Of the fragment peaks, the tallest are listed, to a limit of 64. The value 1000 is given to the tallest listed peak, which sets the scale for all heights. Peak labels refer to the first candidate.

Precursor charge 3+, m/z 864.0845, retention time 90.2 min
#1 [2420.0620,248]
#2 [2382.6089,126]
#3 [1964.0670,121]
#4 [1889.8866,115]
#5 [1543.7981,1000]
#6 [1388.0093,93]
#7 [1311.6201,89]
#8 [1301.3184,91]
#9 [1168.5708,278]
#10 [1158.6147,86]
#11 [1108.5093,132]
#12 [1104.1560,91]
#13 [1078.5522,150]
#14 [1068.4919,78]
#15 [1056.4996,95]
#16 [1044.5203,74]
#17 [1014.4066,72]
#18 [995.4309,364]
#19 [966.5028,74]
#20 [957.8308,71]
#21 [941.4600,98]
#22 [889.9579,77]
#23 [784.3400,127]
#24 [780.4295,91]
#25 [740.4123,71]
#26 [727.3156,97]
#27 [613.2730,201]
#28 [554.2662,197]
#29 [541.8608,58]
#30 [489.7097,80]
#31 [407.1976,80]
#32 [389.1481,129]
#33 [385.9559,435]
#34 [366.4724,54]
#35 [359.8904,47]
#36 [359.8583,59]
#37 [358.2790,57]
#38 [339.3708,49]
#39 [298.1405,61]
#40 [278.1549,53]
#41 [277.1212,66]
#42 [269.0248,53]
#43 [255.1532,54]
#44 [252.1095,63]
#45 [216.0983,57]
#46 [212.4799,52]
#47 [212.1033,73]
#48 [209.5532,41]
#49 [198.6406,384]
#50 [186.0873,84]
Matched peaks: 278.1549 = y2, 407.1976 = y3, 554.2662 = y4, 780.4295 = y6, 1168.5708 = y9, 252.1095 = b2, 613.2730 = b5, 727.3156 = b6, 784.3400 = b7, 995.4309 = b9, 1108.5093 = b10, 298.1405 = b5-18(2+), 489.7097 = b9-17(2+), 389.1481 = int IDC[Carbamidomethyl]
Top candidate: HNFDVNGPNINTVIDC[Carbamidomethyl]LLFEMK (confident, 99%)
Modified residues: carbamidomethylation on C16; Formula: C114H176N30O35S2; Calculated mass: 2589.2356 Da; Mass error: -1.5 ppm; Intensity explained: 30%; Bond coverage: 11 of 21; From protein: Hexokinase (FUT82_04650, A0A0B7GQK8)

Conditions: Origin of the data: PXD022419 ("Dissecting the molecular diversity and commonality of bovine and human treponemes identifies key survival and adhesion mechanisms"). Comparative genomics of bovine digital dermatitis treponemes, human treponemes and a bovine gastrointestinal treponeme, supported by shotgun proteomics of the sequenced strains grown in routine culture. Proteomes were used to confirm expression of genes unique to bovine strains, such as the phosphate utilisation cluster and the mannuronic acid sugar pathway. Experimental condition: organism: Treponema phagedenis; material: cell pellet. The sample was digested using trypsin. These spectra were measured on Q Exactive.